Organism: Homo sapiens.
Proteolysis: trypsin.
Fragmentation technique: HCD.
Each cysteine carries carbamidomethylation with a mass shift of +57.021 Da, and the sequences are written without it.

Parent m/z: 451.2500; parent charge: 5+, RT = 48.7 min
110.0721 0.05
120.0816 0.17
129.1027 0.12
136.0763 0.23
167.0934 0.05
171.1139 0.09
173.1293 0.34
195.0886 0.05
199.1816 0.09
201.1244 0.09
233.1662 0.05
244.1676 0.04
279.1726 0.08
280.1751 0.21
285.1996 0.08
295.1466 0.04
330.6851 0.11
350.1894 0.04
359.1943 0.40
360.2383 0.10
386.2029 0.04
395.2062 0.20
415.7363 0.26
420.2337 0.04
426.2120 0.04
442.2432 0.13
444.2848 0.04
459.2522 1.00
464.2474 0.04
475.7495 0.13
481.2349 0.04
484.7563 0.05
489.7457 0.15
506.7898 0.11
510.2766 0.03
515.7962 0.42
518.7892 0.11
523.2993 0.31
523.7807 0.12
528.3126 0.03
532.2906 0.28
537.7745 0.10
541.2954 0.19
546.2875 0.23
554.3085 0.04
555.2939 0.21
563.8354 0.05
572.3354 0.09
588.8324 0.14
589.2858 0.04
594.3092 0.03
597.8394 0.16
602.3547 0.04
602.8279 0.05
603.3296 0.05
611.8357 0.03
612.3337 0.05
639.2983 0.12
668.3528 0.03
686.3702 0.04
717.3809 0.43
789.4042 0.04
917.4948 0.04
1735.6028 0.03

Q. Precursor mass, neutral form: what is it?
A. Take the m/z, subtract 1.00728, multiply what remains by 5, and you get 2251.214 Da.

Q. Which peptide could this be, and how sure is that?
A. EGTRKNFYLLLSIGHYGRK
Probability correct: 0.90
Next best: none found

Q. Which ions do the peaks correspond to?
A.
459.2522 → y8(2+)
717.3809 → y6
515.7962 → y9(2+)
359.1943 → y6(2+)
173.1293 → int(LS-28)
523.2993 → y4
415.7363 → y7(2+)
546.2875 → b9-18(2+)
136.0763 → immonium Y
555.2939 → b9(2+)
395.2062 → int(SIGH)
120.0816 → immonium F
489.7457 → b8-18(2+)
129.1027 → y1-18
330.6851 → y5(2+)
506.7898 → y9-18(2+)
360.2383 → y3
572.3354 → y10(2+)
201.1244 → int(LS)
171.1139 → int(IG)
612.3337 → b10(2+) M+1
603.3296 → b10-17(2+)
602.8279 → b10-18(2+)
167.0934 → int(GH-28)
195.0886 → int(GH)
110.0721 → immonium H
917.4948 → y8
686.3702 → b6
426.2120 → b4-18
554.3085 → b5-18
611.8357 → b10(2+)
668.3528 → b6-18